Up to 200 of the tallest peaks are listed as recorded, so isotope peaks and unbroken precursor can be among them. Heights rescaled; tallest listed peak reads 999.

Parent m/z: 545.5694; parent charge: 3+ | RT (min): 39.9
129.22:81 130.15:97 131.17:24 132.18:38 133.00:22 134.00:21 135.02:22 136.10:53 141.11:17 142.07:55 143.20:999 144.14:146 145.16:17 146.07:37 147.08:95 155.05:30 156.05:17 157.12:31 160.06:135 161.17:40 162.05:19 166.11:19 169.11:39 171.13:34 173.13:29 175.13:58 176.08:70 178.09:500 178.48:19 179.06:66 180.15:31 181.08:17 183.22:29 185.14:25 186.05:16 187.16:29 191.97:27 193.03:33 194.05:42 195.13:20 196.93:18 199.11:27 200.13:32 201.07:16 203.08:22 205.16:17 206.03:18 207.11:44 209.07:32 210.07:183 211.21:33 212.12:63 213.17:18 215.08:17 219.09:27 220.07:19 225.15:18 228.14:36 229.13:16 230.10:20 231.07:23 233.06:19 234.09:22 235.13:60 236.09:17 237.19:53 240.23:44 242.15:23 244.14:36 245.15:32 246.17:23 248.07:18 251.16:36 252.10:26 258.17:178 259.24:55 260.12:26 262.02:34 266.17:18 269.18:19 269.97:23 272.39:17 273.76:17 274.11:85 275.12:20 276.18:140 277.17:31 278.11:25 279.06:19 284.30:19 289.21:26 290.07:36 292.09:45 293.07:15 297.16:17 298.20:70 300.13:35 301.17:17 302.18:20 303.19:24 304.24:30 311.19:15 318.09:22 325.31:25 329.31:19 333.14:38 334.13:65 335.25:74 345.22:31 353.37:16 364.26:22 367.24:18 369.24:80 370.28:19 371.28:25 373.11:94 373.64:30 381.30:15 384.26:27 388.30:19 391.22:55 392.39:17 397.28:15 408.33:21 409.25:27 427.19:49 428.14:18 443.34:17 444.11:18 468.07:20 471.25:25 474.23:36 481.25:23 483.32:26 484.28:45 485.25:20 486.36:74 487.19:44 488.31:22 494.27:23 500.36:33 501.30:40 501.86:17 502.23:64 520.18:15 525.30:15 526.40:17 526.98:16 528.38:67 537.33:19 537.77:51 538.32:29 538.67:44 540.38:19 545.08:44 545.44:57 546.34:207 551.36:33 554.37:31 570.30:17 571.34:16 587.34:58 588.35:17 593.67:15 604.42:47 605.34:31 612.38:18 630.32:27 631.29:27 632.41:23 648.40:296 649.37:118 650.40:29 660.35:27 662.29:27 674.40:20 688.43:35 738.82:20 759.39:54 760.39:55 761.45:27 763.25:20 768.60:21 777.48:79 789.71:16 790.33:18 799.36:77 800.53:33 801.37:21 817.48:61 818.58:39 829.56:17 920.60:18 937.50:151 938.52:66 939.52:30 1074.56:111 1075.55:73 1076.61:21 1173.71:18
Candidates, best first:
1. GLGSFVHC[Carbamidomethyl]EPC[Carbamidomethyl]DEK	almost certain, 99%
Monoisotopic mass: 1633.6865 Da | Error: -0.1 ppm | Cleavages seen: 7 of 13 | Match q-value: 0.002 | Measured neutral mass: 1633.686 Da | Cleavage: one end was not made by the enzyme
Peak labels:
- 147.08: y1+
- 391.22: y3+
- 551.36: y4+
- 648.40: y5+
- 777.48: y6+
- 937.50: y7+
- 1074.56: y8+
- 129.22: y1-H2O+
- 130.15: y1-NH3+
- 143.20: a2+
- 276.18: y2+ or y4++
- 392.39: y3+ iso1
- 649.37: y5+ iso1
- 938.52: y7+ iso1
- 1075.55: y8+ iso1

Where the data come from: Protease for the digest: trypsin. Fragmentation: HCD. Fragments were measured at unit resolution, so match them within 0.5 m/z.